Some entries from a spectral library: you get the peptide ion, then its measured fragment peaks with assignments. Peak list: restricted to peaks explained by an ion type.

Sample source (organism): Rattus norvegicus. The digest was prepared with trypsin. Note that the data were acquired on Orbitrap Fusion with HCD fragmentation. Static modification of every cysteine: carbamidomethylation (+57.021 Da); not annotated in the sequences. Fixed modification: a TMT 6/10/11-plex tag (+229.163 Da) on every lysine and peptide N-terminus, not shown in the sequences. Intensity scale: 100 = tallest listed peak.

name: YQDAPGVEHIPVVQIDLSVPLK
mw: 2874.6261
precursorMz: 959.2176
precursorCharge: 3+
peaks:
  136.08: 5  # Imm-Y
  155.08: 6  # int(PG)
  169.13: 27  # int(PV-CO)
  197.13: 21  # int(PV)
  201.12: 4  # int(LS)
  211.14: 5  # int(IP)
  226.12: 5  # int(APG)
  228.13: 8  # int(VQ)
  230.17: 88  # tag ion
  249.10: 7  # int(EH-H2O)
  267.11: 8  # int(EH)
  296.20: 14  # int(PVV)
  365.24: 15  # a1+
  376.28: 44  # y1+
  383.19: 10  # int(PGVE)
  393.23: 10  # b1+
  424.26: 13  # int(PVVQ)
  489.36: 8  # y2+
  520.25: 7  # int(PGVEH)
  521.29: 8  # b2+
  537.34: 4  # int(PVVQI)
  586.41: 100  # y3+
  613.80: 25  # b9++
  636.32: 86  # b3+
  652.37: 6  # int(PVVQID)
  685.48: 10  # y4+
  707.36: 62  # b4+
  772.51: 8  # y5+
  861.43: 38  # b6+
  885.59: 5  # y6+
  1000.62: 6  # y7+
  1061.55: 8  # a8+
  1089.54: 67  # b8+
  1198.60: 4  # a9+
  1226.60: 9  # b9+
How sure: 0.99

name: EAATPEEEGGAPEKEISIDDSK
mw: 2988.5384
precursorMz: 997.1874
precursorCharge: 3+
peaks:
  199.11: 9  # int(TP)
  226.12: 3  # int(GAP)
  227.10: 8  # int(PE)
  230.17: 100  # tag ion
  244.13: 4  # int(AAT)
  331.22: 33  # a1+
  356.15: 5  # int(PEE)
  359.21: 44  # b1+
  376.28: 22  # y1+
  402.26: 18  # a2+
  430.25: 54  # b2+
  445.30: 3  # y2-H2O+
  463.31: 28  # y2+
  473.29: 11  # a3+
  485.19: 3  # int(PEEE)
  487.31: 5  # int(EK)
  501.29: 60  # b3+
  574.34: 15  # a4+
  578.33: 14  # y3+
  584.32: 8  # b4-H2O+
  602.33: 25  # b4+
  693.36: 6  # y4+
  713.40: 6  # int(PEKE)
  800.44: 3  # a6+
  828.43: 5  # b6+
  859.98: 3  # y11++
  893.48: 7  # y6+
  957.47: 6  # b7+
  992.50: 3  # b15++
  1006.56: 5  # y7+
  1086.51: 3  # b8+
  1200.55: 5  # b10+
How sure: 0.99

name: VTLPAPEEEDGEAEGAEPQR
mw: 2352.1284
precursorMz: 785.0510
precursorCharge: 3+
peaks:
  158.09: 8  # y1-NH3+
  175.12: 32  # y1+
  230.17: 100  # tag ion
  258.11: 9  # int(GEA)
  301.24: 15  # a1+
  329.24: 32  # b1+
  356.15: 15  # int(PEE)
  383.20: 22  # y3-NH3+
  400.23: 39  # y3+
  412.27: 6  # b2-H2O+
  430.29: 39  # b2+
  511.26: 9  # y4-H2O+
  515.38: 8  # a3+
  525.36: 8  # b3-H2O+
  543.37: 60  # b3+
  640.42: 12  # b4+
  657.33: 22  # y6+
  683.47: 19  # a5+
  711.46: 50  # b5+
  857.41: 15  # y8+
  1043.47: 12  # y10+
How sure: 0.99

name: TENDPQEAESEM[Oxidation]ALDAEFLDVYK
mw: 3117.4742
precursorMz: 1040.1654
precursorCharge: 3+
peaks:
  120.08: 7  # Imm-F
  136.08: 5  # Imm-Y
  191.08: 5  # int(M[Oxidation]A-CO)
  199.07: 4  # int(ES-H2O)
  201.09: 5  # int(EA)
  201.12: 3  # int(LD-CO)
  213.09: 7  # int(DP)
  217.08: 3  # int(ES)
  219.08: 4  # int(M[Oxidation]A)
  226.12: 13  # int(PQ)
  229.12: 3  # int(LD)
  230.17: 49  # tag ion
  259.07: 4  # int(EM[Oxidation]-H2O)
  277.09: 3  # int(EM[Oxidation])
  300.16: 4  # int(ALD)
  316.11: 5  # int(DAE)
  331.22: 4  # b1+
  346.11: 4  # int(SEM[Oxidation]-H2O)
  355.16: 12  # int(PQE)
  364.12: 7  # int(SEM[Oxidation])
  376.19: 5  # int(FLD)
  376.28: 37  # y1+
  426.20: 3  # int(PQEA)
  447.19: 3  # int(M[Oxidation]ALD)
  460.26: 8  # b2+
  539.34: 33  # y2+
  574.30: 9  # b3+
  638.41: 17  # y3+
  671.32: 5  # b4-H2O+
  689.33: 100  # b4+
  753.43: 13  # y4+
  786.38: 4  # b5+
  866.52: 7  # y5+
  886.45: 4  # a6+
  914.44: 14  # b6+
  1013.59: 6  # y6+
  1015.49: 5  # a7+
  1043.48: 20  # b7+
  1114.52: 7  # b8+
  1243.57: 9  # b9+
How sure: 0.99

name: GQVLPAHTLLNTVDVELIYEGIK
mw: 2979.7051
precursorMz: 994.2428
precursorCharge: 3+
peaks:
  136.08: 6  # Imm-Y
  187.14: 6  # int(TL-CO)
  215.14: 6  # int(TL)
  216.10: 4  # int(NT)
  221.10: 11  # int(HT-H2O)
  229.12: 4  # int(VE)
  230.17: 41  # tag ion
  239.11: 10  # int(HT)
  287.19: 6  # b1+
  306.16: 5  # int(PAH)
  344.15: 8  # int(DVE)
  376.28: 48  # y1+
  387.26: 7  # a2+
  415.25: 31  # b2+
  457.23: 4  # int(DVEL)
  466.78: 37  # b7++
  486.32: 22  # a3+
  489.36: 8  # y2+
  508.30: 67  # b8-H2O++
  514.32: 66  # b3+
  517.30: 63  # b8++
  546.38: 38  # y3+
  564.84: 23  # b9-H2O++
  573.85: 15  # b9++
  599.41: 10  # a4+
  627.40: 100  # b4+
  630.39: 10  # b10++
  657.41: 4  # y4-H2O+
  675.42: 17  # y4+
  687.41: 7  # b11++
  724.46: 12  # b5+
  728.93: 7  # b12-H2O++
  729.43: 11  # b12-H2O++ iso1
  767.50: 15  # a6+
  795.49: 77  # b6+
  836.47: 5  # b14-NH3++
  838.49: 27  # y5+
  844.98: 6  # b14++
  845.48: 11  # b14++ iso1
  904.56: 6  # a7+
  932.55: 9  # b7+
  951.57: 10  # y6+
  1064.66: 4  # y7+
How sure: 0.99